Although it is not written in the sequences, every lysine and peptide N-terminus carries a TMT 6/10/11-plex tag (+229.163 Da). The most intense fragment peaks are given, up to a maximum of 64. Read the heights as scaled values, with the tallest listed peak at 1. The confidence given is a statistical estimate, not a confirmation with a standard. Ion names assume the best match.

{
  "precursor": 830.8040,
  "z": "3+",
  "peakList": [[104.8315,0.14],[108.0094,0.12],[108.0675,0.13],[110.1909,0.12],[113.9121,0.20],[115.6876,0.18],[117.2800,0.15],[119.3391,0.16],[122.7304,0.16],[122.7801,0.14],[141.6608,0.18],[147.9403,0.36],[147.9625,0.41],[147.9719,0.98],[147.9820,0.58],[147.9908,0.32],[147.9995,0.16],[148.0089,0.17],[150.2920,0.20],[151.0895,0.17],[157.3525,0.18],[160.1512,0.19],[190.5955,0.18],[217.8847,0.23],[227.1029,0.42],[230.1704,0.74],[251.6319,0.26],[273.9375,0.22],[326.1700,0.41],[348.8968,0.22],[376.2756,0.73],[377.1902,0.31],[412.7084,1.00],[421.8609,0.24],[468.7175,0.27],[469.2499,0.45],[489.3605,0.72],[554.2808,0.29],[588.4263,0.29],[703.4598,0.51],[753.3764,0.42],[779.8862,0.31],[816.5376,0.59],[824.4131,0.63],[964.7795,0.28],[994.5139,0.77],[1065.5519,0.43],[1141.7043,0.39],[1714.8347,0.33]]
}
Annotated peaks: 227.1029 [int. PE]; 230.1704 [cleaved tag]; 326.1700 [int. PEV]; 376.2756 [y1]; 377.1902 [b5 2+]; 412.7084 [b6 2+]; 469.2499 [b7 2+]; 489.3605 [y2]; 554.2808 [int. PEVLD]; 588.4263 [y3]; 703.4598 [y4]; 753.3764 [b5]; 779.8862 [b14-NH3 2+]; 816.5376 [y5]; 824.4131 [b6]; 994.5139 [b8]; 1065.5519 [b9]; 1141.7043 [y8]
Possible sequences:
* HEAGEALGAIGNPEVLDVLK 0.99
Chemical formula: C105[13C]8H186N26[15N]2O34
Calculated mass: 2489.3895 Da
Intensity explained: 55%
Bonds covered: 11 of 19
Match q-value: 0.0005
Protein: Deoxyhypusine hydroxylase (DOHH, A0A8C0RE17)
Position in protein: 89-108
Precursor neutral mass: 2489.390 Da
Order not fixed by the main ion series: H1-E5, I10-N12, P13-V15

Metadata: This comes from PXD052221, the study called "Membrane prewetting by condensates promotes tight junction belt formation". Origin (species): Canis lupus familiaris. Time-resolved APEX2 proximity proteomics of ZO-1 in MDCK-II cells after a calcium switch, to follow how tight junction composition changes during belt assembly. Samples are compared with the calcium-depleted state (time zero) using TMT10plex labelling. Sample conditions: strain: MDCK-II. The digest was prepared with trypsin. Recorded on Orbitrap Fusion Lumos.